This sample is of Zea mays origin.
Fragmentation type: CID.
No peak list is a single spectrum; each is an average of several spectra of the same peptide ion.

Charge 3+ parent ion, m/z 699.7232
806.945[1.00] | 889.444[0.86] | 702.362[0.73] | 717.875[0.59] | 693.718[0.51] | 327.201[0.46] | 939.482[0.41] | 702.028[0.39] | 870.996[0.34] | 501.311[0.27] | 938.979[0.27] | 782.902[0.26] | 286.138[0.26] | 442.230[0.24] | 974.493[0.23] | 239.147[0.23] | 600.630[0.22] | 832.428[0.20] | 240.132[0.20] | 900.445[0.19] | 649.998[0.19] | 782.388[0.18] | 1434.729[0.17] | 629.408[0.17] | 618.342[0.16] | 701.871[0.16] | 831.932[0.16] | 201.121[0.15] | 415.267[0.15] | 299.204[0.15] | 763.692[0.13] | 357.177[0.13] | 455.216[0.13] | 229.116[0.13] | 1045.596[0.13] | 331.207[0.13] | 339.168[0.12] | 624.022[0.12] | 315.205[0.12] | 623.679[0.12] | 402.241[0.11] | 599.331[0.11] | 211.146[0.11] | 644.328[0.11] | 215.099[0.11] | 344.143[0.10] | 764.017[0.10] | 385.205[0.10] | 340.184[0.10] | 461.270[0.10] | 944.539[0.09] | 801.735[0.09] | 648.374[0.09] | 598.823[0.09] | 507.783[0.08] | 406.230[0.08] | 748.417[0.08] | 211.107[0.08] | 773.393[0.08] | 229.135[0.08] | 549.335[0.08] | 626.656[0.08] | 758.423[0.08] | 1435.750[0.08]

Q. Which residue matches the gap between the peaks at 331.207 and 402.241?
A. Observed difference: 71.034. Matching residue: alanine (A). Residue mass: 71.037.

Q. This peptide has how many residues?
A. Length: 19 residues.

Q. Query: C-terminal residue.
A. Arginine, i.e. R.

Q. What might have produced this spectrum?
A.
  EVQKPLEDITDSLKVAGVR (prob. 0.99)

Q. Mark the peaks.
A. 201.121 = a2, 211.107 = b2-H2O, 229.116 = b2, 299.204 = internal-KVA, 315.205 = y6++, 327.201 = internal-VAGV, 331.207 = y3, 339.168 = b3-H2O, 340.184 = internal-PLE, 357.177 = b3, 385.205 = y4-NH3, 402.241 = y4, 415.267 = y8++, 455.216 = internal-PLED, 501.311 = y5, 623.679 = y17+++, 624.022 = y17+++ isotope, 629.408 = y6, 693.718 = prec-H2O+++, 701.871 = y13++, 758.423 = y14++, 806.945 = y15++, 870.996 = y16++, 939.482 = b8, 944.539 = y9, 1045.596 = y10